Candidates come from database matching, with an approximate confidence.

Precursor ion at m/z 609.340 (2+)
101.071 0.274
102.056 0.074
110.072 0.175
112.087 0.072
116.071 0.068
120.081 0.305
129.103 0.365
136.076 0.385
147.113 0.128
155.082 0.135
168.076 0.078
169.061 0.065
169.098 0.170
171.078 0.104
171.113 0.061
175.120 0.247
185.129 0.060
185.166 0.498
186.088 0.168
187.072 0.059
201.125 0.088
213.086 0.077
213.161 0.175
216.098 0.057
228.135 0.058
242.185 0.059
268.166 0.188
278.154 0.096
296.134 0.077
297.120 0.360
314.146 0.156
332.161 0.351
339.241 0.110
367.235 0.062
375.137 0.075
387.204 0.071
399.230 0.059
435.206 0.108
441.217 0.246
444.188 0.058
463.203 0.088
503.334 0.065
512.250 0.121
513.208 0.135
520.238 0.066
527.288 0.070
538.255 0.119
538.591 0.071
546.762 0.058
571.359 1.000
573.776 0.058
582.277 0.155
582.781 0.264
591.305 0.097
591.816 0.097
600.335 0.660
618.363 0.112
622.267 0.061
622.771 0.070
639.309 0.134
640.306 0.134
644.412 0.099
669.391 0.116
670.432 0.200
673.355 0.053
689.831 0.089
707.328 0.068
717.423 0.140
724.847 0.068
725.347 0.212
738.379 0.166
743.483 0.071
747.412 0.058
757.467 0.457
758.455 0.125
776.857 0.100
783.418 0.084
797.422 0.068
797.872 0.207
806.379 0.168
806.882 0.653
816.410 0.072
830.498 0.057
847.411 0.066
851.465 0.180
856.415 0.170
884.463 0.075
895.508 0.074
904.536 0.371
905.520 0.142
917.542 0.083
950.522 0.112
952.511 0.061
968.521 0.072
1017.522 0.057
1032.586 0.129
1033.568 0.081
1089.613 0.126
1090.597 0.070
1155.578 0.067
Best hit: QGQFSVPVLSR [99%]
PTMs: none | Calculated monoisotopic mass: 1216.6564 Da | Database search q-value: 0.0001
Fragment annotation:
mz,ion
101.07,a1
112.09,imm(R-NH3)
120.08,imm(F)
168.08,b2-H2O
169.06,b2-NH3
175.12,y1
186.09,b2
296.13,b3-H2O
297.12,b3-NH3
314.15,b3
444.19,b4-NH3
571.36,y5
600.34,p-H2O++
670.43,y6
757.47,y7
904.54,y8
1032.59,y9
1089.61,y10

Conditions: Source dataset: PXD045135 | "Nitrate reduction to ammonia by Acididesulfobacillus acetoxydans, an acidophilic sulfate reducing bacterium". Sample from Acididesulfobacillus acetoxydans. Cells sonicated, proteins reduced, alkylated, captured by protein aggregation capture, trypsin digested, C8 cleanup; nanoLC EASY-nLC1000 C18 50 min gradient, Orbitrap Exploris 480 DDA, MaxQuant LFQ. Sample details: strain: DSM 29876; material: cells; medium: anoxic basal medium with glycerol and yeast extract; time: mid-exponential phase; treatment: nitrate as electron acceptor (20 mM nitrate). Protein cleavage by trypsin. How were the spectra acquired? On Orbitrap Exploris 480, using HCD.